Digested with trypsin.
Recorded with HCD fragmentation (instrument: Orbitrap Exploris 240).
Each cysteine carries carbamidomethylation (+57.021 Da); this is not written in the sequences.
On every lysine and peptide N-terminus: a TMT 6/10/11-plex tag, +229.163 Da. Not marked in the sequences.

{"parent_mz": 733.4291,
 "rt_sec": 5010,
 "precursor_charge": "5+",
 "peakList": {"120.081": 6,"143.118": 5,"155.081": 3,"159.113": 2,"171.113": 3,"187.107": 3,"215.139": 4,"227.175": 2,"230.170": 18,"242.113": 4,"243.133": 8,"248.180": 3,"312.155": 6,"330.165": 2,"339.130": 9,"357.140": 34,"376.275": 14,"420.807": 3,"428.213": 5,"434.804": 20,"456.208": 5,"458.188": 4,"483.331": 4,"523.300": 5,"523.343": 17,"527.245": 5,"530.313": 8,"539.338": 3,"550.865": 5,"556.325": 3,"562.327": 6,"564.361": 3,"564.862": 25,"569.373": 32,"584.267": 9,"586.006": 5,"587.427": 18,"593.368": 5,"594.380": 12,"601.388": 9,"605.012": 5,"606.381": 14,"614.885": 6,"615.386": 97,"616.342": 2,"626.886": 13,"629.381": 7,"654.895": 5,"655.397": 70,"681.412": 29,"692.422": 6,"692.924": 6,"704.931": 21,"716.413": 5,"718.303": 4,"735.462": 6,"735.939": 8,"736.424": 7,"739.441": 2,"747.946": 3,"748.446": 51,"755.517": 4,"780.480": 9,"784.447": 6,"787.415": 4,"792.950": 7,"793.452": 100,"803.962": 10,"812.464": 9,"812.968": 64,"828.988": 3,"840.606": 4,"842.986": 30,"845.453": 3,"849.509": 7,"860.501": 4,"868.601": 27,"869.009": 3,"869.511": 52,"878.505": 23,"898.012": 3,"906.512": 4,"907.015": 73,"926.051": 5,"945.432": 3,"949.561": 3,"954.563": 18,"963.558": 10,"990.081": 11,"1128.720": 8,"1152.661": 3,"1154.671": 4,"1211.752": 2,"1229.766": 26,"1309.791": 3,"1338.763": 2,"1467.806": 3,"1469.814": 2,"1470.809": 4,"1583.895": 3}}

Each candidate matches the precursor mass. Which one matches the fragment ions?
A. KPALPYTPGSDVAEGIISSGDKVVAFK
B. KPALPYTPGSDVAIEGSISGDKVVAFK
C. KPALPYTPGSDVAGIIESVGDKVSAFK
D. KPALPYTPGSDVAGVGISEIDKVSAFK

Candidate C: KPALPYTPGSDVAGIIESVGDKVSAFK.

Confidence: confident, 99%
Fragment annotation:
  793.452 b11²⁺
  615.386 b7²⁺
  907.015 b14²⁺
  655.397 y8²⁺
  812.968 y11²⁺
  869.511 y12²⁺
  748.446 y10²⁺
  357.140 internal PGSD
  569.373 y6²⁺
  842.986 b12²⁺
  681.412 y4
  868.601 b4
  1229.766 b7
  564.862 b6²⁺
  878.505 b13²⁺
  704.931 y9²⁺
  434.804 b4²⁺
  230.170 tag ion
  587.427 b1
  954.563 y14²⁺
  523.343 y2
  606.381 b7-H2O²⁺
  376.275 y1
  626.886 y7²⁺
  594.380 y3
  990.081 y15²⁺
  963.558 b15²⁺
  803.962 y11-H2O²⁺
  780.480 y5
  243.133 internal IE
  1128.720 b6
  735.939 b10²⁺
  530.313 internal GDK
  629.381 internal VGDK
  784.447 b11-H2O²⁺
  312.155 internal IES-H2O
  692.924 b9²⁺ iso1
  692.422 b9²⁺
  120.081 imm. F
  143.118 internal VA-CO
  527.245 internal PGSDVA
  926.051 y13²⁺
  456.208 internal PGSDV
  755.517 b3
  483.331 b5²⁺
  840.606 a4
  215.139 internal IE-CO
  860.501 y12-H2O²⁺
  242.113 internal PGS
  898.012 b14-H2O²⁺
  171.113 internal VA
  155.081 internal PG
  187.107 internal SV
  1309.791 y8
  227.175 internal II
  1211.752 b7-H2O
  739.441 y10-H2O²⁺
  159.113 internal SV-CO
  330.165 internal IES